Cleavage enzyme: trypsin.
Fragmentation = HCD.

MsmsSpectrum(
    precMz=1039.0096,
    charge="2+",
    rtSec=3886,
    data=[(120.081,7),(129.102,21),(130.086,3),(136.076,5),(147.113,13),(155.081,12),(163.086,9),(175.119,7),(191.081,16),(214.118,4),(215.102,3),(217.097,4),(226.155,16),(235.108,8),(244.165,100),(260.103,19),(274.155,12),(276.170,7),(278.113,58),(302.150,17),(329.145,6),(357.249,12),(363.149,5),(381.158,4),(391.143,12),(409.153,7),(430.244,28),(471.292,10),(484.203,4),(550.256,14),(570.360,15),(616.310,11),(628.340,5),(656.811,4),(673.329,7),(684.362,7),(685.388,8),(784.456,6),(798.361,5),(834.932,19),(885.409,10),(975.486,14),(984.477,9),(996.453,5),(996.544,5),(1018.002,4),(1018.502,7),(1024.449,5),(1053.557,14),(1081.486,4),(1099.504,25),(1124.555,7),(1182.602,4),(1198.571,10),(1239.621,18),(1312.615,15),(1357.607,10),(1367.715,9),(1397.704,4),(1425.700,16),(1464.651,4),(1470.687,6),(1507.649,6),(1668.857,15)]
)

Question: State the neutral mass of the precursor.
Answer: 2076.005 Da, which is the difference m/z − 1.00728 multiplied by 2.

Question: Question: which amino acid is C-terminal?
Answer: Lysine, written K.

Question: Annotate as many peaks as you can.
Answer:
147.113,y1
244.165,y2
357.249,y3
471.292,y4
570.360,y5
685.388,y6
784.456,y7
996.544,y9
1053.557,y10
1182.602,y11
1239.621,y12
1367.715,y13
684.362,y13 2+
1668.857,y16
834.932,y16 2+
191.081,b1
278.113,b2
409.153,b3
1024.449,b9
1081.486,b10
1507.649,b14
129.102,y1-H2O
130.086,y1-NH3
226.155,y2-H2O
260.103,b2-H2O
391.143,b3-H2O
163.086,a1
381.158,a3
996.453,a9
155.081,int. PG
214.118,int. VN
215.102,int. DV
276.170,int. FK
302.150,int. PGF
329.145,int. DVN
430.244,int. PGFK
616.310,int. PGFKGE
120.081,immonium F

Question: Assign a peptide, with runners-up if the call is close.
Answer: (+43.01)-FSMPGFKGEGPDVDVNLPK (prob. 99%)

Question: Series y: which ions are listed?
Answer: y1, y2, y3, y4, y5, y6, y7, y9, y10, y11, y12, y13 and y16.

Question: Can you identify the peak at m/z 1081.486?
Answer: m/z 1081.486 corresponds to b10, i.e. the first 10 residues (FSMPGFKGEG), charge 1+.

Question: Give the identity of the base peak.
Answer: The identity of the m/z 244.165 peak is y2: the last 2 residues (PK), charge 1+.